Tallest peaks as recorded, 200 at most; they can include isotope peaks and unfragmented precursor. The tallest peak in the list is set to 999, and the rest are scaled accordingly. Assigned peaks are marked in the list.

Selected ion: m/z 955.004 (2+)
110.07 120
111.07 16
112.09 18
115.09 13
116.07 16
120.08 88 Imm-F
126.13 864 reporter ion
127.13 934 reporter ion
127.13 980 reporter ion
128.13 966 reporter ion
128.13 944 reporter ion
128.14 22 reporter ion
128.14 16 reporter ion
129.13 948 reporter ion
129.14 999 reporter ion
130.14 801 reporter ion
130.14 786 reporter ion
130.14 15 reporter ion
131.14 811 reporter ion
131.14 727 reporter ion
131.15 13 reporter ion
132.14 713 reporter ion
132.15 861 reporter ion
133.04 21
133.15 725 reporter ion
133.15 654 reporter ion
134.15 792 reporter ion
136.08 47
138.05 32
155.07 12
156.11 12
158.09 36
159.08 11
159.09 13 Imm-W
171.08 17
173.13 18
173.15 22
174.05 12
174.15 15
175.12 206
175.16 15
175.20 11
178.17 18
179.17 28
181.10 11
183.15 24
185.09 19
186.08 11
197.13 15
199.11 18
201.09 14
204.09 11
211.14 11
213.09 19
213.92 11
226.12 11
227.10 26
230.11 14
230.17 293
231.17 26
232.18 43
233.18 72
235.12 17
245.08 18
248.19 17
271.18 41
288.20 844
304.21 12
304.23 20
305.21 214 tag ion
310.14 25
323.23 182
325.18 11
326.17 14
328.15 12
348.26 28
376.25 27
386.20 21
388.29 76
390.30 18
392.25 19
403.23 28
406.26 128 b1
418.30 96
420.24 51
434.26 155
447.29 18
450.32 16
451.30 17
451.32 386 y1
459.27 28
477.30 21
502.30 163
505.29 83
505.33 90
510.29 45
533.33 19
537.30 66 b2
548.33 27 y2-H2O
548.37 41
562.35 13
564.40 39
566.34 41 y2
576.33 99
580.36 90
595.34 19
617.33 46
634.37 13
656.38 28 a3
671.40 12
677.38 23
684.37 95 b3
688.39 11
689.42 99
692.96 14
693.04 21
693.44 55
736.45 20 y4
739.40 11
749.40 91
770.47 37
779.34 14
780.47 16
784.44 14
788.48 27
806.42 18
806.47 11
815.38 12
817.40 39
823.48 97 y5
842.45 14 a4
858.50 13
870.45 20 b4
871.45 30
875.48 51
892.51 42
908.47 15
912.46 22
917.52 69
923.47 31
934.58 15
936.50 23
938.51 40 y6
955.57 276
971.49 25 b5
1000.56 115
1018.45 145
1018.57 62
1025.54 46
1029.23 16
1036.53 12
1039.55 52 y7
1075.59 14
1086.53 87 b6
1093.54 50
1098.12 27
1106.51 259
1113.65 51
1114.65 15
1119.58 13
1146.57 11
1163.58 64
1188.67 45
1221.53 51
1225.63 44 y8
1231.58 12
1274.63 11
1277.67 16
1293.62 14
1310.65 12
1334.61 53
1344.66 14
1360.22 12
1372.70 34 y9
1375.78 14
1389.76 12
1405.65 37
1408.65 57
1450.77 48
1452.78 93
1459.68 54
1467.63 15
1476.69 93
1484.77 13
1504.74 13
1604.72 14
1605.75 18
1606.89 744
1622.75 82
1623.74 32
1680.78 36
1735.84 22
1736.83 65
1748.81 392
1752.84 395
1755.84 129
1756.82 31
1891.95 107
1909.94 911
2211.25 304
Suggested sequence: [+304.2071]-TMFWTDSGLDK[+304.2071] (fairly high)
Elemental formula: C74[13C]14H135N15[15N]4O25S
Monoisotopic mass: 1907.9948 Da
Measured neutral mass: 1907.993 Da

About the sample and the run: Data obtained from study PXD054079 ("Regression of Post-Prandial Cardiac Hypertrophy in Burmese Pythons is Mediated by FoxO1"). The sample was sourced from Python bivittatus. The sample: material: heart ventricle tissue; mixed: pooled feeding timepoints (TMT multiplex). The protease used was trypsin. The experiment used Q Exactive HF-X as its mass spectrometer. The software merged each recognised isotope cluster into one peak at charge 1.